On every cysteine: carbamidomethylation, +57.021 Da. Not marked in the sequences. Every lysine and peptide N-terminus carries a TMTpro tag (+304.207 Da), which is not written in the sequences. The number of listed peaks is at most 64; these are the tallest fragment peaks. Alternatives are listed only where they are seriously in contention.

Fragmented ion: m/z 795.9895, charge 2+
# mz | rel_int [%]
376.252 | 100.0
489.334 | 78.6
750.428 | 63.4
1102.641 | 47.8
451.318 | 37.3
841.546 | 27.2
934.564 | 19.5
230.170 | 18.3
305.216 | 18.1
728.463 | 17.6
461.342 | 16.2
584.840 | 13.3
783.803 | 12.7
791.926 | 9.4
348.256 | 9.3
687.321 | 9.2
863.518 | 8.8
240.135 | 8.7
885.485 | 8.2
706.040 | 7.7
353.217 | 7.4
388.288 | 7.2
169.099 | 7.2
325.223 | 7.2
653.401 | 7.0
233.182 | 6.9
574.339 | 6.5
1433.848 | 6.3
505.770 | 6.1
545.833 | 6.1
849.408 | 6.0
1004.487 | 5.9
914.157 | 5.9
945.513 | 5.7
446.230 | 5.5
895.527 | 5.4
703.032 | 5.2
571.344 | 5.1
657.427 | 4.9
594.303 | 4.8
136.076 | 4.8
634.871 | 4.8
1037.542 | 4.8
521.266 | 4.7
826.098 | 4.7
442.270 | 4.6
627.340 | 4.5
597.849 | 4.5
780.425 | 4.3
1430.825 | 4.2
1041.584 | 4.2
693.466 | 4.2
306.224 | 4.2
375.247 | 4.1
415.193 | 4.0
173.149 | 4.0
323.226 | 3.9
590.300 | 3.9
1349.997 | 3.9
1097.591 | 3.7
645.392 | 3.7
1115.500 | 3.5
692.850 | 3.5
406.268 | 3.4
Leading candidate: AIPAALPSDK (prob. 99%)
Mods: only the fixed ones
Calculated monoisotopic mass: 1589.9638 Da
Protein's organism: Homo sapiens
Cleavage: one end was not made by the enzyme
Order not fixed by the main ion series: P3-A4, P7-D9
Interpreted peaks:
376.252: b1
489.334: b2
750.428: y4
1102.641: y8
451.318: y1
841.546: b6
934.564: y6
305.216: whole tag
728.463: b5
461.342: a2
348.256: a1
863.518: y5
240.135: internal PAA
353.217: internal IPAA
169.099: internal PA
657.427: b4

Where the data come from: The sample was taken from Homo sapiens. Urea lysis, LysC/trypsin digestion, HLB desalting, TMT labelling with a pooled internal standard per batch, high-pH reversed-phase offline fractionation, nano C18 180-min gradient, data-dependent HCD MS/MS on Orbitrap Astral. Proteolysis was carried out with trypsin. Instrument = Orbitrap Astral; fragmentation = HCD.